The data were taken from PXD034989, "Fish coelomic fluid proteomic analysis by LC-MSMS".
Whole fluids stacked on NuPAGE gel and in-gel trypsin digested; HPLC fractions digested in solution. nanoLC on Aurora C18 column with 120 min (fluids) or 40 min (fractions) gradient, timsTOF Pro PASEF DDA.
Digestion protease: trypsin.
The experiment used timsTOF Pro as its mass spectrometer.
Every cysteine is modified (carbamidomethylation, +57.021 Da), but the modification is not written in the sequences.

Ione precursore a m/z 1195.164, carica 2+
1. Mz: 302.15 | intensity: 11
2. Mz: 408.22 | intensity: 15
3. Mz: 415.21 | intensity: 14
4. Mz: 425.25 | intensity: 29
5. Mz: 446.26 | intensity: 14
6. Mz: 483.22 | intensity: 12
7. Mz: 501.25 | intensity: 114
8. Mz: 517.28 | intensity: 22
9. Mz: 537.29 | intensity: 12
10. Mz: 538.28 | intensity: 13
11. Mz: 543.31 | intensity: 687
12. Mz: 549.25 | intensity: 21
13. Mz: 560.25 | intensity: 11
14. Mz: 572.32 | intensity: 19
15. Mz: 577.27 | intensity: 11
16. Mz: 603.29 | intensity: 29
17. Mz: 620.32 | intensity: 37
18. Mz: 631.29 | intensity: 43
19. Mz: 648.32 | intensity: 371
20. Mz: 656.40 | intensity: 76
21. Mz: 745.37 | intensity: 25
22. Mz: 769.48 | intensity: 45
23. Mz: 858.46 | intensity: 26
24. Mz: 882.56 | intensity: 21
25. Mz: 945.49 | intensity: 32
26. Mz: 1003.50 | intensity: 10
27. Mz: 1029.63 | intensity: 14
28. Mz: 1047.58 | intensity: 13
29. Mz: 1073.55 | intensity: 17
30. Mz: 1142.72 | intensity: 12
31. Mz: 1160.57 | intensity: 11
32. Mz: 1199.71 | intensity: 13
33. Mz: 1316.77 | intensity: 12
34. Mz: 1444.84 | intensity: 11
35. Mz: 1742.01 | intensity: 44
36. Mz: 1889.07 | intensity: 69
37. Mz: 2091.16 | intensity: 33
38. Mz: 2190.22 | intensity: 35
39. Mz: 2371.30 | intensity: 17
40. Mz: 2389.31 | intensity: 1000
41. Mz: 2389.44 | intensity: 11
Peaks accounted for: 446.26 [y_4+], 543.31 [y_5+ +P], 656.40 [y_6+ +L], 769.48 [y_7+ +L], 882.56 [y_8+ +I], 1029.63 [y_9+ +F], 1142.72 [y_10+ +L], 1316.77 [y_12+ +SS], 1444.84 [y_14+ +GA], 1742.01 [y_17+ +PLS], 1889.07 [y_18+ +F], 2091.16 [y_20+ +AM], 2190.22 [y_21+ +V], 501.25 [b_5+], 648.32 [b_6+ +F], 745.37 [b_7+ +P], 858.46 [b_8+ +L], 945.49 [b_9+ +S], 1073.55 [b_11+ +GA], 1160.57 [b_12+ +S], 631.29 [b_6-NH3+], 620.32 [a_6+], 2389.31 [precursor+]
Sequence: AQVAMFPLSGASSLFILLPPTTK
Estimated confidence: 0.50
Not ruled out: AQVAMFPLSGASSLFLLLPPTTK 0.50
I/L variants: identical fragment masses.
Measured neutral mass: 2388.313 Da